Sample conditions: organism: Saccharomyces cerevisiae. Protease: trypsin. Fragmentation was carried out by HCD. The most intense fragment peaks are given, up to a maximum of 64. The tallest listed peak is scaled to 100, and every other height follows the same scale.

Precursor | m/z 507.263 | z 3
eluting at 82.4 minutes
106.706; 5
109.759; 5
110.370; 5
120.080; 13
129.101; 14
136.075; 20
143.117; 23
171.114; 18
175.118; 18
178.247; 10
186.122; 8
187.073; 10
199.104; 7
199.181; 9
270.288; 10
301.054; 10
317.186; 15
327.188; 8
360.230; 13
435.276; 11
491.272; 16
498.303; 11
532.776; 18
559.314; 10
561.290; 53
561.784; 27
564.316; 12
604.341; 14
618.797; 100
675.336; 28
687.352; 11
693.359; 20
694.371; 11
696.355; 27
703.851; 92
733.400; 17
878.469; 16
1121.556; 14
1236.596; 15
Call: LGIDGGEGKEELFR
Match confidence: 0.99
Close rivals: none
Elemental formula: C66H106N18O23
Calculated monoisotopic mass: 1518.7678 Da
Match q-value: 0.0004
Neutral mass: 1518.767 Da
Ion assignments:
* 175.118 = y1 +R
* 435.276 = y3 +LF
* 564.316 = y4 +E
* 693.359 = y5 +E
* 878.469 = y7 +GK
* 532.776 = y9++ +GE
* 1121.556 = y10 +G
* 561.290 = y10++
* 1236.596 = y11 +D
* 618.797 = y11++
* 675.336 = y12++ +I
* 703.851 = y13++ +G
* 171.114 = b2 +LG
* 143.117 = a2
* 187.073 = internal GE
* 120.080 = imm. F